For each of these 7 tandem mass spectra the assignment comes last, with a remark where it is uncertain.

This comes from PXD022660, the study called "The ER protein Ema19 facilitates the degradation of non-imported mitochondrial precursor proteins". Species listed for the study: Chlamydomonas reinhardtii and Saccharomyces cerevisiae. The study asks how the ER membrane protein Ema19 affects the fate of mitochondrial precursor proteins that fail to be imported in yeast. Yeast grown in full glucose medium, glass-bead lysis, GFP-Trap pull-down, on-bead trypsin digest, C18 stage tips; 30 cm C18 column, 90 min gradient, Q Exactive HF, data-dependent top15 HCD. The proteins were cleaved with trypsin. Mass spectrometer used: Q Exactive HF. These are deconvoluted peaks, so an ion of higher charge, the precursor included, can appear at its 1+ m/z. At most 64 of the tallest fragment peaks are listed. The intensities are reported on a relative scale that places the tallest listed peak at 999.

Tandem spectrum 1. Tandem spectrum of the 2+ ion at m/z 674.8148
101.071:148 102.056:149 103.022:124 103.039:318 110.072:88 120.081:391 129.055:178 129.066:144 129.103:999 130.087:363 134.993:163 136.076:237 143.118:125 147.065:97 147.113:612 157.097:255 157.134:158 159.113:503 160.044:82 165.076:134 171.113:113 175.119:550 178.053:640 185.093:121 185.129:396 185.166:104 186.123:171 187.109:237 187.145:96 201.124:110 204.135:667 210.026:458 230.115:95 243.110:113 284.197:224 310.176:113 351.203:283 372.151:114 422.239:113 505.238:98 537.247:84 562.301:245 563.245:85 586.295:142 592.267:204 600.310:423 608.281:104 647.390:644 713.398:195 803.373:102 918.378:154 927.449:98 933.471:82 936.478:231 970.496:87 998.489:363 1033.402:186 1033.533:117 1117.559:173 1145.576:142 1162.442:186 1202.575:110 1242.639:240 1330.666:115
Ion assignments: no ion series assigned
Peptide: unknown
Neutral mass: 1347.615 Da

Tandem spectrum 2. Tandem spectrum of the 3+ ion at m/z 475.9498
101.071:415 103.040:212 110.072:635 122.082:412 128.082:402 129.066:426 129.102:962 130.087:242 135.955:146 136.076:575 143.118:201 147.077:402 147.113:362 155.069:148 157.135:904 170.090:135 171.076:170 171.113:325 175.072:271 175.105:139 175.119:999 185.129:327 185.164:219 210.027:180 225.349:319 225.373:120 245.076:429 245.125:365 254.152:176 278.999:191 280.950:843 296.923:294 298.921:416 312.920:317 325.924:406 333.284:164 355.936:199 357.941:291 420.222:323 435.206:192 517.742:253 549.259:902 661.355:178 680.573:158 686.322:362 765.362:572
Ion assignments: no ion series assigned
Peptide: unknown
Neutral mass: 1424.828 Da

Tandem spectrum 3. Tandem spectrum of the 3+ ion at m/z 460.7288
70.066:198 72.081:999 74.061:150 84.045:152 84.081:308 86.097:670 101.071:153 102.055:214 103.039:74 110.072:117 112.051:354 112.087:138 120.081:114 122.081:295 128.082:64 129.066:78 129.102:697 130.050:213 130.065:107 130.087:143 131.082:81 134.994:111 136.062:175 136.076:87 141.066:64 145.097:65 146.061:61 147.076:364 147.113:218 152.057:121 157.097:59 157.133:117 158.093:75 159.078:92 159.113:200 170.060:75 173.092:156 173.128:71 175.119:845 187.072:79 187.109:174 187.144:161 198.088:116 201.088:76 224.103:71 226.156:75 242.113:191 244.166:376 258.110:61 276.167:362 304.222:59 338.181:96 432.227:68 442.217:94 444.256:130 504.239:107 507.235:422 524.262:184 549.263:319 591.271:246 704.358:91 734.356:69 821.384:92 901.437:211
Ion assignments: no ion series assigned
Peptide: none found
Neutral mass: 1379.165 Da

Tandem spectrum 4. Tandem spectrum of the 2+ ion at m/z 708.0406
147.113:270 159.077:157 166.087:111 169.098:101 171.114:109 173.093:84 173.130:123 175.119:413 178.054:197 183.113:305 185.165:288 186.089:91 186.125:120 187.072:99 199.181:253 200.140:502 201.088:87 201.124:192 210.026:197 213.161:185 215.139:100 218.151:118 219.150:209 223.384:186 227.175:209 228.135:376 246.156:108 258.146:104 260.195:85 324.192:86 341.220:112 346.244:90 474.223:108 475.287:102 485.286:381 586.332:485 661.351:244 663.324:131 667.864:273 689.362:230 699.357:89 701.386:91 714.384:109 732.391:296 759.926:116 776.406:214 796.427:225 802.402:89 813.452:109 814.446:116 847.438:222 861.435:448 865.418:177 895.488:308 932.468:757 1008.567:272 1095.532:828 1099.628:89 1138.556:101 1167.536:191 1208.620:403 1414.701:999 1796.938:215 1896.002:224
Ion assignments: no ion series assigned
Peptide: unassigned
Neutral mass: 1414.067 Da

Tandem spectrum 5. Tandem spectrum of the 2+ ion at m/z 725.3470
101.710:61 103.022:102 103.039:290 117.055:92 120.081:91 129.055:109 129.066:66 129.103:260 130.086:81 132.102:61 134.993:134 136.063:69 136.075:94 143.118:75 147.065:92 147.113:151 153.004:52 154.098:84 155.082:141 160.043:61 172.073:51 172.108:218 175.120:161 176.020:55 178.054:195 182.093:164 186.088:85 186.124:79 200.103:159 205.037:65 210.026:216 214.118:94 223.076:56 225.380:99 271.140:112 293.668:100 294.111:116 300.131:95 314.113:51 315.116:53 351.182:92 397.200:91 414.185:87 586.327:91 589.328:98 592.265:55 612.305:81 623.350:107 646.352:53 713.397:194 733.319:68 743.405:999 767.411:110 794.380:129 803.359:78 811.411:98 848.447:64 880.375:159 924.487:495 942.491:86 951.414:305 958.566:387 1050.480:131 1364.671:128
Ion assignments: no ion series assigned
Peptide: none found
Neutral mass: 1448.679 Da

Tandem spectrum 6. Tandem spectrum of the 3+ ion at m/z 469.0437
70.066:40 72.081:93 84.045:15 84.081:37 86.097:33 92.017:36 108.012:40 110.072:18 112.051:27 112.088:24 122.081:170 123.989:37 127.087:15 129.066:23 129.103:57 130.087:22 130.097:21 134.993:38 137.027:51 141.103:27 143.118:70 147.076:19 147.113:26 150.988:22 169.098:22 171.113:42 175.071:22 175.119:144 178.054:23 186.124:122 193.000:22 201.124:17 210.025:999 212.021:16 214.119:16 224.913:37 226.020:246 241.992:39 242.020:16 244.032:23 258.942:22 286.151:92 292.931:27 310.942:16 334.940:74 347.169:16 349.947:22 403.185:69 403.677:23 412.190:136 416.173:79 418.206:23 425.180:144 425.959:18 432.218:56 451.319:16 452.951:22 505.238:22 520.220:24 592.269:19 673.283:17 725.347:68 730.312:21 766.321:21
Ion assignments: no ion series assigned
Peptide: unidentified
Neutral mass: 1404.109 Da

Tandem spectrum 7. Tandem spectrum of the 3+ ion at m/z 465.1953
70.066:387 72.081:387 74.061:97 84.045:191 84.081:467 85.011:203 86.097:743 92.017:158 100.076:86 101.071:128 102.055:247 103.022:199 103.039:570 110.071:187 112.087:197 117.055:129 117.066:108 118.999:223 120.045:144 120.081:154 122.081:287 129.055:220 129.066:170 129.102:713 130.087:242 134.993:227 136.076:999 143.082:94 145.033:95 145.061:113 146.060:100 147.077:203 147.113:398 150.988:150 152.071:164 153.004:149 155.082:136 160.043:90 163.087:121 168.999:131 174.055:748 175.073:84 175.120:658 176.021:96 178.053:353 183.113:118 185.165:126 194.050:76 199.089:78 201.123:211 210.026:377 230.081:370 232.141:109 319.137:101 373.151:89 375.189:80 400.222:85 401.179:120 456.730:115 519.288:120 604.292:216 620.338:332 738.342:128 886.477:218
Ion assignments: no ion series assigned
Peptide: unidentified
Neutral mass: 1392.564 Da